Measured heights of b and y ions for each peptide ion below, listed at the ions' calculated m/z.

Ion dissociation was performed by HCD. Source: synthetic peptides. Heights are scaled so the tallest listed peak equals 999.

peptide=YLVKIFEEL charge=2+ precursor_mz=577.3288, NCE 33
132.102	999	y1+
261.145	50	y2+
277.155	999	b2+
376.223	170	b3+
504.318	100	b4+
537.255	110	y4+
650.340	80	y5+
764.471	240	b6+
778.435	340	y6+
877.503	949	y7+
893.513	320	b7+
990.587	160	y8+
1022.556	200	b8+

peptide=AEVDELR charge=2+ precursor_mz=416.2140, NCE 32
175.119	150	y1+
201.087	430	b2+
288.203	360	y2+
417.246	330	y3+
532.273	559	y4+
631.341	999	y5+
760.384	120	y6+

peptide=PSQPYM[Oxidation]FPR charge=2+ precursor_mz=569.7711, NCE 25
185.092	80	b2+
272.172	40	y2+
313.151	230	b3+
365.173	20	y5++
413.699	90	y6++
419.240	50	y3+
477.729	80	y7++
521.245	30	y8++
566.276	30	y4+
729.339	40	y5+
826.392	999	y6+
867.371	10	b7+
954.450	110	y7+
1041.482	170	y8+

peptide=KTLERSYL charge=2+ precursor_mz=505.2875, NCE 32
132.102	30	y1+
230.150	30	b2+
295.165	10	y2+
439.740	50	b7++
538.298	70	y4+
667.341	160	y5+
780.425	549	y6+
878.473	20	b7+
881.473	999	y7+

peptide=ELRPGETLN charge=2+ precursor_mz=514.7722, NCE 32
133.061	999	y1+
243.134	20	b2+
246.145	100	y2+
347.193	20	y3+
392.203	40	b7++
399.235	210	b3+
448.745	30	b8++
553.309	40	b5+
630.309	60	y6+
682.352	310	b6+
783.400	699	b7+
786.410	60	y7+
896.484	549	b8+

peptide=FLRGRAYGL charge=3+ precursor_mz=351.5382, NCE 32
132.102	390	y1+
189.123	120	y2+
261.160	40	b2+
315.695	999	b5++
351.214	300	b6++
396.727	340	y7++
417.261	50	b3+
432.746	310	b7++
453.269	350	y8++
461.256	539	b8++
474.282	20	b4+
630.383	20	b5+
636.346	50	y6+
701.421	50	b6+
864.484	30	b7+

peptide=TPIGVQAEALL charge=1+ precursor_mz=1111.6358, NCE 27
312.192	50	b3+
369.213	130	b4+
468.282	320	b5+
596.340	380	b6+
644.361	140	y6+
667.377	430	b7+
796.420	579	b8+
867.457	909	b9+
980.541	999	b10+

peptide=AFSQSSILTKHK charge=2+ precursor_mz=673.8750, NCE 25
147.113	270	y1+
219.113	320	b2+
284.172	400	y2+
306.145	80	b3+
412.267	140	y3+
434.203	60	b4+
513.314	230	y4+
521.235	100	b5+
521.306	80	y9++
532.293	50	b10++
564.822	999	y10++
608.267	370	b6+
626.398	240	y5+
638.356	230	y11++
739.482	90	y6+
826.515	220	y7+
834.436	50	b8+
913.547	440	y8+
1063.578	80	b10+
1128.637	330	y10+

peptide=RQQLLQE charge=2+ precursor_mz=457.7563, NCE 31
148.060	380	y1+
263.658	60	b4++
276.119	90	y2+
285.167	90	b2+
413.226	579	b3+
526.310	949	b4+
639.394	999	b5+
767.452	270	b6+

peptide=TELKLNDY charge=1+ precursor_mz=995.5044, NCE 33
182.081	10	y1+
231.098	999	b2+
297.108	40	y2+
344.182	390	b3+
411.151	30	y3+
472.277	180	b4+
585.361	669	b5+
652.330	340	y5+
699.404	160	b6+
765.414	170	y6+
814.430	160	b7+
894.457	10	y7+

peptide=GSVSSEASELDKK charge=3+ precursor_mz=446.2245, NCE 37
145.061	310	b2+
147.113	470	y1+
244.129	360	b3+
275.208	979	y2+
331.161	30	b4+
360.200	50	y6++
390.235	380	y3+
395.719	90	y7++
460.240	70	y8++
503.319	440	y4+
503.756	120	y9++
547.272	150	y10++
632.361	240	y5+
719.393	819	y6+
790.430	999	y7+
919.473	390	y8+
1006.505	160	y9+
1093.537	130	y10+